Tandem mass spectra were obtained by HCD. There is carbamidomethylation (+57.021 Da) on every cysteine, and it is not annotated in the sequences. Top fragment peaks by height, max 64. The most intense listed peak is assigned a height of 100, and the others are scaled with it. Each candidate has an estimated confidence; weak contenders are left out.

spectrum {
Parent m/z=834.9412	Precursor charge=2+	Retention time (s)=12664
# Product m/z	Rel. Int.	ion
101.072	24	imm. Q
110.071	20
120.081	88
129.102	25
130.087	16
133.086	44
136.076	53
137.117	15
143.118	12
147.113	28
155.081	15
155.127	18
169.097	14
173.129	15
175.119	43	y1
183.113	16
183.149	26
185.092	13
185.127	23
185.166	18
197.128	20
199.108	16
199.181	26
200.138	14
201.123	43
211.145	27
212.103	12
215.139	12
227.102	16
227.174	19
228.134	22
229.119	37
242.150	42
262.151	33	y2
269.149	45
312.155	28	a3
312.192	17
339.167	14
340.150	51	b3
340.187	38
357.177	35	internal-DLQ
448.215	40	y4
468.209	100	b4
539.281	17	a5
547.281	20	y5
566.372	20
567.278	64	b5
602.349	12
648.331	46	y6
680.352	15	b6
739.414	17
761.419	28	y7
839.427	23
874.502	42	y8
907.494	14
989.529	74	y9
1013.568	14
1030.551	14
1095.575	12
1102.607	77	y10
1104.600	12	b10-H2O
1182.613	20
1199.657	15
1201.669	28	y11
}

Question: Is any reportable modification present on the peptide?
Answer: Yes. To be listed: cyclisation to pyroglutamate on the N-terminus.

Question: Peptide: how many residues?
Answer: 15 residues in total.

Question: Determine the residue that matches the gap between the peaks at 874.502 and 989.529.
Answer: The residue matching the gap of 115.027 is aspartate (D), residue mass 115.027.

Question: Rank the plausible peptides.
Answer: (pyro)-QDLQVIDLLTVGESR (confidence 90%)

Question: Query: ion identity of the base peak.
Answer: That peak, m/z 468.209, is b4: the first 4 residues (QDLQ), charge 1+.

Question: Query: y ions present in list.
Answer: y1, y2, y4, y5, y6, y7, y8, y9, y10 and y11.

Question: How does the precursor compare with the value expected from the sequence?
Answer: Theoretical m/z = 834.9438, thus error = -3.1 ppm.

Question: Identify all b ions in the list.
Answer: b3, b4, b5 and b6.